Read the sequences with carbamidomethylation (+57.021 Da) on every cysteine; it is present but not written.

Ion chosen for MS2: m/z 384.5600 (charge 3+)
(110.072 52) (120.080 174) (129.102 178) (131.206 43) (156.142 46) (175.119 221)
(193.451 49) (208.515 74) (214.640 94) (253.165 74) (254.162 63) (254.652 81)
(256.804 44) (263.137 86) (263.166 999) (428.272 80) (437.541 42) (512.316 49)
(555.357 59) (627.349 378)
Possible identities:
1. IRIEDPPRR (high)
PTMs: none; Intensity explained: 71%; Bond coverage: 4 of 8; Protein match: Actin-related protein 2 (ACTR2, P61160); Residues: 342-350; Taxon: Homo sapiens; Order not shown by the fragments: I1-E4, P7-R8
Peak identities: y1 = 175.119, y3++ = 214.640, b2-NH3 = 253.165, internal PR = 254.162, y4-NH3++ = 254.652, y4++ = 263.166, y3 = 428.272, b4 = 512.316, b5 = 627.349

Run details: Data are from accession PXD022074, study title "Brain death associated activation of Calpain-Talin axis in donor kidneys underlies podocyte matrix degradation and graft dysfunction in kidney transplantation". The sample was sourced from Homo sapiens. Sample details: run type: fraction series; material: kidney cortex biopsy, pooled; fraction: gel slice 15. Proteolysis was carried out with trypsin. The instrument used was Q Exactive HF.